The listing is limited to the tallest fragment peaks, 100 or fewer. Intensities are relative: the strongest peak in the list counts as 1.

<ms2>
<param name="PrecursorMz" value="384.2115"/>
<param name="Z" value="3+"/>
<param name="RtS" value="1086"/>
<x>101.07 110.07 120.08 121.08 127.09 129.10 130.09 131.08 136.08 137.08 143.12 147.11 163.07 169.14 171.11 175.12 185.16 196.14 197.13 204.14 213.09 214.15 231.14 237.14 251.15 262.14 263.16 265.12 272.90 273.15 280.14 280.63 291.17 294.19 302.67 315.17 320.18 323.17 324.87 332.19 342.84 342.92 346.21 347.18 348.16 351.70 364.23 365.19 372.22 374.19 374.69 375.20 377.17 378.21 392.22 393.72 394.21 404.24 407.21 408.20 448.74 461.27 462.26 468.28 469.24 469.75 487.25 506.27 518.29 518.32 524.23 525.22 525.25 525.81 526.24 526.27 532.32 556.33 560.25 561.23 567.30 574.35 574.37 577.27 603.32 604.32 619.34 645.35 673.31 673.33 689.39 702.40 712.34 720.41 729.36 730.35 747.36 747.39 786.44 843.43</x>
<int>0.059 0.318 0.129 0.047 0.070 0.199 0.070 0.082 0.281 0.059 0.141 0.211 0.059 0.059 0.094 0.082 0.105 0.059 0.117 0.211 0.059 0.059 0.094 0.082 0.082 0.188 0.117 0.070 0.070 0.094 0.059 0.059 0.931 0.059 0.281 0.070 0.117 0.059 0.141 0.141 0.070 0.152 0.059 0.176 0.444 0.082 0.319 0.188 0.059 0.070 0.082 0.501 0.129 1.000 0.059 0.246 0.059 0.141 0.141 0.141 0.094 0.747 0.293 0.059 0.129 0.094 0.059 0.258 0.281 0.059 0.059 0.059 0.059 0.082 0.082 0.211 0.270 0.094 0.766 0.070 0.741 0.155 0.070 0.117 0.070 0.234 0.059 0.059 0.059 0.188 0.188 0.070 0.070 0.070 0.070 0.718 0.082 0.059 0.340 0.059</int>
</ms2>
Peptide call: QVHPDIGISGK
Assignment confidence: 99%
Not ruled out: none
Elemental formula: C50H83N15O16
Calculated monoisotopic mass: 1149.6142 Da
Precursor error: -1.3 ppm
Intensity explained: 48%
Observed mass: 1149.613 Da
Residues whose order the peaks leave open: Q1-H3
Fragment assignments:
m/z 378.21: parent-H2O 3+
m/z 291.17: y3
m/z 560.25: b5-NH3
m/z 461.27: y5
m/z 730.35: b7-NH3
m/z 348.16: b3-NH3
m/z 786.44: y8
m/z 110.07: immonium H
m/z 393.72: y8 2+
m/z 147.11: y1
m/z 204.14: y2
m/z 129.10: y1-H2O
m/z 365.19: b3
m/z 673.33: b6-NH3
m/z 689.39: y7
m/z 347.18: b3-H2O
m/z 574.35: y6
m/z 404.24: y4
m/z 577.27: b5
m/z 231.14: y5 2+
m/z 237.14: internal-VH
m/z 130.09: y1-NH3
m/z 315.17: internal-GISG
m/z 374.19: b7 2+
m/z 729.36: b7-H2O
m/z 101.07: a1
m/z 137.08: y3-H2O 2+
m/z 213.09: internal-PD
m/z 280.14: b5-H2O 2+
m/z 280.63: b5-NH3 2+
m/z 843.43: b8-NH3

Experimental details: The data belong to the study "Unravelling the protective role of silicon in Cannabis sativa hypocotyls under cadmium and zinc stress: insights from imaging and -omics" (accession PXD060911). Sample from Cannabis sativa. Recorded for this sample: material: hypocotyl; treatment: cadmium + silicon. Proteins were cut into peptides with trypsin. MS2 spectra: CID, acquired on TripleTOF 6600.